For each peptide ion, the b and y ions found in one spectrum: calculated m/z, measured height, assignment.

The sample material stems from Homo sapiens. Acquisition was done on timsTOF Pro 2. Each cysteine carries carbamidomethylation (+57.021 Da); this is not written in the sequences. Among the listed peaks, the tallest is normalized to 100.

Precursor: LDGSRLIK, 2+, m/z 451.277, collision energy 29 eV
[229.12, 22%] <b2>
[260.20, 14%] <y2>
[373.28, 17%] <y3>
[529.27, 21%] <b5>
[616.41, 16%] <y5>
[642.36, 15%] <b6>
[673.44, 100%] <y6>
[755.44, 27%] <b7>
[788.46, 98%] <y7>

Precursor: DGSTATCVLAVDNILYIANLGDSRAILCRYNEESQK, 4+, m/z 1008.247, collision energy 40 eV
[361.14, 67%] <b4>
[432.17, 100%] <b5>
[491.25, 16%] <y4>
[533.22, 48%] <b6>
[693.25, 28%] <b7>
[792.32, 73%] <b8>
[877.44, 58%] <y14++>
[905.40, 18%] <b9>
[976.44, 29%] <b10>
[1075.51, 43%] <b11>
[1112.54, 33%] <y19++>
[1250.62, 24%] <y21++>
[1304.58, 31%] <b13>
[1307.16, 41%] <y22++>
[1563.29, 65%] <y27++>

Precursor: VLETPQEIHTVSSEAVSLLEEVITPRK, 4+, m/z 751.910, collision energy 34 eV
[213.16, 36%] <b2>
[400.27, 63%] <y3>
[421.76, 100%] <y7++>
[501.31, 36%] <y4>
[599.36, 100%] <y10++>
[614.40, 54%] <y5>
[642.88, 93%] <y11++>
[667.85, 65%] <b12++>
[713.47, 41%] <y6>
[727.93, 48%] <y13++>
[842.51, 67%] <y7>
[879.49, 67%] <y16++>
[971.55, 34%] <y8>
[979.54, 92%] <y18++>
[1048.07, 62%] <y19++>
[1082.06, 99%] <b20++>
[1084.64, 22%] <y9>
[1104.62, 56%] <y20++>
[1197.72, 26%] <y10>
[1284.75, 35%] <y11>

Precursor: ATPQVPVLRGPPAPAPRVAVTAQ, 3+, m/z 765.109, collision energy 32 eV
[319.16, 36%] <y3>
[398.20, 33%] <b4>
[497.27, 63%] <b5>
[505.29, 34%] <y10++>
[558.83, 40%] <b11++>
[800.97, 26%] <y16++>
[841.49, 17%] <y8>
[850.50, 36%] <y17++>
[899.03, 100%] <y18++>
[948.56, 55%] <y19++>
[988.08, 48%] <b20++>
[1009.58, 31%] <y10>
[1012.59, 33%] <y20++>
[1061.12, 69%] <y21++>
[1074.13, 26%] <b22++>
[1116.65, 27%] <b11>
[1284.74, 29%] <b13>

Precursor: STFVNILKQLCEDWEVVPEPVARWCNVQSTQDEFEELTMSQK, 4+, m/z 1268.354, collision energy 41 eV
[362.20, 56%] <y3>
[435.22, 29%] <b4>
[594.29, 62%] <y5>
[662.35, 58%] <b6>
[707.38, 68%] <y6>
[774.89, 49%] <b13++>
[836.87, 41%] <y14++>
[867.93, 78%] <b14++>
[932.45, 75%] <b15++>
[965.46, 30%] <y8>
[981.99, 51%] <b16++>
[1031.52, 100%] <b17++>
[1031.59, 72%] <b9>
[1112.53, 43%] <y9>
[1144.57, 56%] <b19++>
[1294.08, 35%] <y21++>
[1392.14, 25%] <y23++>
[1505.19, 33%] <y25++>
[1548.77, 33%] <b13>
[1604.26, 19%] <y27++>
[1635.81, 32%] <b27++>

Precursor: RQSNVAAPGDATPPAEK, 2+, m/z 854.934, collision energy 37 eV
[276.16, 72%] <y2>
[444.25, 100%] <y4>
[541.30, 52%] <y5>
[656.35, 34%] <b6>
[727.38, 79%] <b7>
[982.48, 20%] <y10>
[1168.57, 21%] <b12>
[1424.70, 46%] <y15>

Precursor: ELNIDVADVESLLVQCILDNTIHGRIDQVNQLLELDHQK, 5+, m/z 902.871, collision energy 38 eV
[357.18, 65%] <b3>
[412.23, 77%] <y3>
[527.26, 56%] <y4>
[585.29, 30%] <b5>
[684.36, 32%] <b6>
[769.38, 100%] <y6>
[870.42, 46%] <b8>
[969.49, 40%] <b9>
[1022.04, 66%] <y17++>
[1123.61, 100%] <y9>
[1185.56, 66%] <b11>

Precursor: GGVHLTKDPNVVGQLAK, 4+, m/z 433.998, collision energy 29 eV
[331.23, 36%] <y3>
[351.18, 80%] <b4>
[404.72, 100%] <b8++>
[516.31, 63%] <y5>
[565.31, 35%] <b6>
[760.43, 72%] <y14++>
[808.43, 38%] <b8>
[905.48, 18%] <b9>

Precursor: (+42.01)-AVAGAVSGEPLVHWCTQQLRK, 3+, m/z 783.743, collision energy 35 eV
[213.12, 45%] <b2>
[284.16, 34%] <b3>
[341.18, 84%] <b4>
[412.22, 39%] <b5>
[511.29, 31%] <b6>
[598.32, 35%] <b7>
[628.82, 48%] <y9++>
[783.42, 50%] <y12++>
[784.38, 45%] <b9>
[876.45, 31%] <y14++>
[919.97, 40%] <y15++>
[969.50, 53%] <y16++>
[1005.02, 41%] <y17++>
[1033.53, 100%] <y18++>
[1069.05, 23%] <y19++>
[1118.59, 19%] <y20++>
[1119.57, 16%] <y8>
[1256.63, 21%] <y9>
[1416.73, 22%] <b14>

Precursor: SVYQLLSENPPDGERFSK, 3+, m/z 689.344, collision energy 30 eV
[350.17, 24%] <b3>
[478.23, 16%] <b4>
[516.76, 16%] <y9++>
[573.78, 36%] <y10++>
[591.31, 21%] <b5>
[638.30, 28%] <y11++>
[681.82, 86%] <y12++>
[704.40, 21%] <b6>
[723.38, 20%] <y6>
[738.36, 43%] <y13++>
[791.43, 31%] <b7>
[794.90, 100%] <y14++>
[838.41, 18%] <y7>
[858.93, 30%] <y15++>
[935.46, 8%] <y8>
[940.46, 44%] <y16++>
[1032.51, 14%] <y9>
[1034.52, 11%] <b9>
[1146.55, 27%] <y10>
[1362.63, 19%] <y12>